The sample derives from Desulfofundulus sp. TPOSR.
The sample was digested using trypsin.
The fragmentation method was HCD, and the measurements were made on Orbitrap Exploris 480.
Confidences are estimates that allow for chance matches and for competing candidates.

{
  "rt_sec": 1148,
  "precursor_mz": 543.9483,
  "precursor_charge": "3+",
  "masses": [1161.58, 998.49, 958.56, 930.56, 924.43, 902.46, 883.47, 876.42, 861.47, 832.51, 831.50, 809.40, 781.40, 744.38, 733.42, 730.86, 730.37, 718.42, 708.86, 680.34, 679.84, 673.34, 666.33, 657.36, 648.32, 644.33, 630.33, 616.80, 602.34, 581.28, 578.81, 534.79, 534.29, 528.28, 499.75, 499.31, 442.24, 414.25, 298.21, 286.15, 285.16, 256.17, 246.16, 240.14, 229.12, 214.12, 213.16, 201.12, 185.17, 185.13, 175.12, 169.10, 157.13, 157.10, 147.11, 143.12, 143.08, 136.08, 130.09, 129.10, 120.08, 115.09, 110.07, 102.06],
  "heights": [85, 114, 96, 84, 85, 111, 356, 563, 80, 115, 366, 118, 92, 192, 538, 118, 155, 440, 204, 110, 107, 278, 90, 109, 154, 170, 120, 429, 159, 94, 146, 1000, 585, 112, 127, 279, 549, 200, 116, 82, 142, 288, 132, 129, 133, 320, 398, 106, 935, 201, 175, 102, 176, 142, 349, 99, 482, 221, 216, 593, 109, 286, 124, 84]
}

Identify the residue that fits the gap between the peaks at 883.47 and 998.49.
Measured gap 115.02 versus residue mass 115.03: a match to aspartate (D).

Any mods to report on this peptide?
No.

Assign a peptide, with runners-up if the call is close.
{"AAAALAYDPEKDAAPR": 0.99}

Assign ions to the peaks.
{"imm(E)": 102.06, "a2": 115.09, "imm(Y)": 136.08, "b2": 143.08, "y1": 175.12, "b3": 214.12, "internal AAP": 240.14, "internal AAL": 256.17, "b4": 285.16, "y4": 414.25, "y8++": 442.24, "y9++": 499.75, "y10++": 581.28, "y11++": 616.80, "y6": 657.36, "y12++": 673.34, "b14++": 679.84, "b14++ M+1": 680.34, "y13++": 708.86, "y14++": 744.38, "y8": 883.47, "y9": 998.49}